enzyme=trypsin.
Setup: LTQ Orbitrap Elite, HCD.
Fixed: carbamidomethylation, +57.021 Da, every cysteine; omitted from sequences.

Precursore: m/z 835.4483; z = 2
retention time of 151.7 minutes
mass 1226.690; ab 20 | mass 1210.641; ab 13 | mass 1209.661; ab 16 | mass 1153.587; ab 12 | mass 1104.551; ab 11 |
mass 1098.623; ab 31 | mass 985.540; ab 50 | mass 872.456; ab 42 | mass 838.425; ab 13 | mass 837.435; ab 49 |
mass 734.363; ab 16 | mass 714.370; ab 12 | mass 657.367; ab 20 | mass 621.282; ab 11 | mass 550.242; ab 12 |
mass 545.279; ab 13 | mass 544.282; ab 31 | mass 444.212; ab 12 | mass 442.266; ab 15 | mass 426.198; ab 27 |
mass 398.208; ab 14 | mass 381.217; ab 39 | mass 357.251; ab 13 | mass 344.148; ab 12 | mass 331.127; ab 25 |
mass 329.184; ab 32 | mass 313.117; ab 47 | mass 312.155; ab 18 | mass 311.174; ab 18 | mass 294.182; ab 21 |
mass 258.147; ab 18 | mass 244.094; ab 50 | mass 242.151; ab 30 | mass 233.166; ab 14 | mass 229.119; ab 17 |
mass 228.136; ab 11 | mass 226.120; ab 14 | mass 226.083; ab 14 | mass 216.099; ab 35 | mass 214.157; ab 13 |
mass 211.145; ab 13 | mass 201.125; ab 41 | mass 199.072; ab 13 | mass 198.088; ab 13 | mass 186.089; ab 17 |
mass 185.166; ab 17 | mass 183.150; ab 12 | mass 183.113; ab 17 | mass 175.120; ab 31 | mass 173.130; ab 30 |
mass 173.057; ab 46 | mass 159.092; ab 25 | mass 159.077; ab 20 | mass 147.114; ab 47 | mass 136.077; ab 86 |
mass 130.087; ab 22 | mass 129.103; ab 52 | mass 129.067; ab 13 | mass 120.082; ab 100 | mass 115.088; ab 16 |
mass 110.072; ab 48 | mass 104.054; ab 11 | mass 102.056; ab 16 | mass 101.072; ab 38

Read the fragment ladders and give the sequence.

Precursor (2+) at m/z 835.4483: neutral mass 1668.882 Da.

The y-ion series, read from the C-terminus, with a start of 19.018 (water plus a proton):
y1 147.114: +128.096 = K
y2 294.182: +147.068 = F
y3 381.217: +87.035 = S
y4 544.282: +163.065 = Y
y5 657.367: +113.085 = L/I
y7 872.456: +215.089 = a gap (could be N + T, or Q + S, in either order)
y8 985.540: +113.084 = L/I
y9 1098.623: +113.083 = L/I
y10 1226.690: +128.067 = Q
Difference between MH+ and the last y ion: 443.20 = a gap, not read here

The b ions, taken from the N-terminus, build up from a proton (1.007):
b2 173.057: +172.050 = a gap (could be D + G, in either order)
b3 244.094: +71.037 = A
b4 331.127: +87.033 = S
b5 444.212: +113.085 = L/I

Putting the steps together: [172.050 Da]ASLQLL[215.089 Da]LYSFK. This is not a full sequence. L is written for L/I.

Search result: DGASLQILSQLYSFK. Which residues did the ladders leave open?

Gap 172.050 -> DG (172.048)
Gap 215.089 -> SQ (215.091)
Its calculated mass is 1668.872 Da, and the precursor gives 1668.882.

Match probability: 0.99
Peak identities: y_1 = 147.114 | y_2 = 294.182 | y_3 = 381.217 | y_4 = 544.282 | y_5 = 657.367 | y_7 = 872.456 | y_8 = 985.540 | y_9 = 1098.623 | y_10 = 1226.690 | b_2 = 173.057 | b_3 = 244.094 | b_4 = 331.127 | b_5 = 444.212 | y_1-H2O = 129.103 | y_1-NH3 = 130.087 | y_10-NH3 = 1209.661 | b_3-H2O = 226.083 | b_4-H2O = 313.117 | b_5-H2O = 426.198 | a_3 = 216.099 | internal GA = 129.067 | internal AS = 159.077 | internal SL-CO = 173.130 | internal SL-H2O = 183.113 | internal SL = 201.125 | internal LQ-CO = 214.157 | internal LQ = 242.151 | internal SLQ-H2O = 311.174 | internal SLQ = 329.184 | internal SLQI = 442.266 | imm(Q) = 101.072 | imm(F) = 120.082 | imm(Y) = 136.077